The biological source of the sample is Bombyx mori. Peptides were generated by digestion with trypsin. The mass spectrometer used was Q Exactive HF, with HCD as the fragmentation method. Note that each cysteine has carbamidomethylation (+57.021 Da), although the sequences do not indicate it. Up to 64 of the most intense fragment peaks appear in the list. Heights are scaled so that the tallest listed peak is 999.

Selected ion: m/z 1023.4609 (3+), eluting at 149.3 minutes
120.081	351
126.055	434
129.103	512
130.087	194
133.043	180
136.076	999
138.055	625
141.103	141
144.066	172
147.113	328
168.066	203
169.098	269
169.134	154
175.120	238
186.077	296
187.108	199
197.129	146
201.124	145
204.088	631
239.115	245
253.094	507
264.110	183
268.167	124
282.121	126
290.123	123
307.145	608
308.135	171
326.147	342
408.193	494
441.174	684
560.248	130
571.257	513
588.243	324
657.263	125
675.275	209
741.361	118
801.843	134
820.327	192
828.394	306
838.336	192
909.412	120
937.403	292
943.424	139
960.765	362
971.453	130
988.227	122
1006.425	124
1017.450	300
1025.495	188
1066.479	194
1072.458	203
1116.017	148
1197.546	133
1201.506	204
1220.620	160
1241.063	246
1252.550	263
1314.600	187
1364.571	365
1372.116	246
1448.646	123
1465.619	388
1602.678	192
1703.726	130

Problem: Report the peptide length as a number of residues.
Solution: The peptide is 26 residues long.

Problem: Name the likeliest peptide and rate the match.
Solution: STHDFSYVSLDITHTYEEDSGIYTCK
Confidence: almost certain
Lower-ranked matches: none close

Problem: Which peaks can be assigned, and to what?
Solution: 147.113 -> y1, 307.145 -> y2, 408.193 -> y3, 571.257 -> y4, 741.361 -> y6, 828.394 -> y7, 943.424 -> y8, 1072.458 -> y9, 1201.506 -> y10, 1364.571 -> y11, 1465.619 -> y12, 1602.678 -> y13, 801.843 -> y13^2+, 1703.726 -> y14, 1066.479 -> y18^2+, 1116.017 -> y19^2+, 1197.546 -> y20^2+, 1241.063 -> y21^2+, 1314.600 -> y22^2+, 1372.116 -> y23^2+, 960.765 -> y24^3+, 326.147 -> b3, 441.174 -> b4, 588.243 -> b5, 675.275 -> b6, 838.336 -> b7, 937.403 -> b8, 1252.550 -> b11, 129.103 -> y1-H2O, 130.087 -> y1-NH3, 308.135 -> b3-H2O, 657.263 -> b6-H2O, 820.327 -> b7-H2O, 1006.425 -> b9-H2O, 560.248 -> a5, 909.412 -> a8, 1017.450 -> prec-H2O^3+, 169.098 -> internal-VS-H2O, 187.108 -> internal-VS, 201.124 -> internal-SL, 239.115 -> internal-TH, 253.094 -> internal-HD, 120.081 -> imm. F, 133.043 -> imm. C(cam), 136.076 -> imm. Y